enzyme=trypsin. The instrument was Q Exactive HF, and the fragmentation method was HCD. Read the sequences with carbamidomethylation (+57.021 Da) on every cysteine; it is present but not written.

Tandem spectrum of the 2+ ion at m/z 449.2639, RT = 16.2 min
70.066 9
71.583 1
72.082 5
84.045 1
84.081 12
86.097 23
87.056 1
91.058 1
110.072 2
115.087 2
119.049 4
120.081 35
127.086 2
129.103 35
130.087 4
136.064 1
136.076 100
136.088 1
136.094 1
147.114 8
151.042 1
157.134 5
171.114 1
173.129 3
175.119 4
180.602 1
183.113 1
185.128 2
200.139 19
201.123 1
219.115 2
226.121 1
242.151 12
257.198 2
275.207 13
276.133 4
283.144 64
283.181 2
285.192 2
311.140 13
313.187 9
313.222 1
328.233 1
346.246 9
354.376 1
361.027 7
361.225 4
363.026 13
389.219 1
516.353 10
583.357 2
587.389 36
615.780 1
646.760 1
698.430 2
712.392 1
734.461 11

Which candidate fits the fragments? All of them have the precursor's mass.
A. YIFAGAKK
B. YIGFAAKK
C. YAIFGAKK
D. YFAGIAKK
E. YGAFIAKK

D.

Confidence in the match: firm, 98%
Ions assigned:
84.081 immonium K-NH3
86.097 immonium L/I
120.081 immonium F
129.103 y1-H2O
130.087 y1-NH3
136.076 immonium Y
147.114 y1
157.134 int(IA-CO)
171.114 int(GI)
185.128 int(IA)
200.139 int(AK)
219.115 int(FA)
242.151 int(AGI)
257.198 y2-H2O
275.207 y2
276.133 int(FAG)
283.144 a2
311.140 b2
313.187 int(AGIA)
313.222 int(IAK)
328.233 y3-H2O
346.246 y3
389.219 int(FAGI)
516.353 y5
587.389 y6
734.461 y7